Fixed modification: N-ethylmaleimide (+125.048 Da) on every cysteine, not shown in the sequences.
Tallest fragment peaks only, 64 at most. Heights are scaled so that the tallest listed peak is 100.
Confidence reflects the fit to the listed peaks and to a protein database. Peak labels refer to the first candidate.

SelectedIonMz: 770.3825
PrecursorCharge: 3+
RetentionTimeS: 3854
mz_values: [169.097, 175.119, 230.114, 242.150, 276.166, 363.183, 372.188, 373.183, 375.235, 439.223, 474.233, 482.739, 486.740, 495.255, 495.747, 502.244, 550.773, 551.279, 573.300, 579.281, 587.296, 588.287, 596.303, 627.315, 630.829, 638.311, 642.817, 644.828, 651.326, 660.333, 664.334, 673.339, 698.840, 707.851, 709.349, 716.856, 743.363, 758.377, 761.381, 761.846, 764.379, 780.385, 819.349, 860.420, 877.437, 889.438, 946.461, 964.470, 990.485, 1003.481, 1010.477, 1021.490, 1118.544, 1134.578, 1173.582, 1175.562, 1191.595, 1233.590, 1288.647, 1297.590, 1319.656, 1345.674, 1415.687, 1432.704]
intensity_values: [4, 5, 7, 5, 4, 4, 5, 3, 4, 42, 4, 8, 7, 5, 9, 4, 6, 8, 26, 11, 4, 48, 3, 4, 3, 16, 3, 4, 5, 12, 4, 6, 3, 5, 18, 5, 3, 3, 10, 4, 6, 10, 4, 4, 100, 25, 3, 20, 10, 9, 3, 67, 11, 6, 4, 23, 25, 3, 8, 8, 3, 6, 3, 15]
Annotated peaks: y1 +R at 175.119 | y2 +T at 276.166 | y5 +SST at 551.279 | y6 +S at 638.311 | y7 +A at 709.349 | y8 +A at 780.385 | y9 +P at 877.437 | y9++ at 439.223 | y10 +S at 964.470 | y10++ at 482.739 | y11 +G at 1021.490 | y12 +L at 1134.578 | y13 +G at 1191.595 | y13++ at 596.303 | y14 +Q at 1319.656 | b3 +RSE at 373.183 | b4 +T at 474.233 | b5 +V at 573.300 | b6 +S at 660.333 | b7 +T at 761.381 | b8 +Q at 889.438 | b9 +T at 990.485 | b9++ at 495.747 | b10 +Q at 1118.544 | b11 +G at 1175.562 | b11++ at 588.287 | b12 +L at 1288.647 | b12++ at 644.828 | b13 +G at 1345.674 | b13++ at 673.339 | b14 +S at 1432.704 | b14++ at 716.856 | y9-NH3 at 860.420 | y10-H2O at 946.461 | y11-H2O at 1003.481 | y11-H2O++ at 502.244 | y13-H2O at 1173.582 | y13-H2O++ at 587.296 | y14-H2O++ at 651.326 | b7-H2O at 743.363 | b7-H2O++ at 372.188 | b9-H2O++ at 486.740 | b10-H2O++ at 550.773 | b11-H2O++ at 579.281 | b13-H2O++ at 664.334 | b14-NH3 at 1415.687 | b14-H2O++ at 707.851 | precursor-H2O+++ at 764.379 | internal PA at 169.097 | internal TQ at 230.114
Sequence: RSETVSTQTQGLGSPAASSSTTR
P(correct): 99%
Alternatives: none
Mods: none | Formula: C91H157N31O39 | Calculated mass: 2308.1255 Da | Precursor mass error: +0.1 ppm | Explained intensity: 92% | Cleavages seen: 18 of 22 | Neutral mass: 2308.126 Da

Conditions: The biological source of the sample is Drosophila melanogaster. The peptides come from proteins digested with trypsin. Instrument = Q Exactive Plus; fragmentation = HCD.